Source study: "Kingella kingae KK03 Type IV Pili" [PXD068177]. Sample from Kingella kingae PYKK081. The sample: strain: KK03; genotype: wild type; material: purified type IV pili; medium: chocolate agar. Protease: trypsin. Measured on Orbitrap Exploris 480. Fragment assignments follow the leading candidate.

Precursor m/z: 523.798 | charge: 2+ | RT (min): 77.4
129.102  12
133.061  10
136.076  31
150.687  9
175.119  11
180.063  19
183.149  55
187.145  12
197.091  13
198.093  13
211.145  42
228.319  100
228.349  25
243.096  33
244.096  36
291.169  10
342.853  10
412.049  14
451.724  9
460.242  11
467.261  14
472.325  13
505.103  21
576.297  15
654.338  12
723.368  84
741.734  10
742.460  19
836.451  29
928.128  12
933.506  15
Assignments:
y1-H2O	129.102
a2	183.149
b2	211.145
y3	291.169
y9²⁺	467.261
y6	576.297
y7	723.368
y8	836.451
y9	933.506
Candidate: LPIFGIDGSK
Chance of being right: 99%
Cleavages seen: 5 of 9; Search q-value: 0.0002; Protein match: D-galactose/methyl-galactoside binding periplasmic protein MglB (mglB, A0AAX2J2K5); Precursor neutral mass: 1045.581 Da; Residues the ladder does not order: G5-D7, G8-K10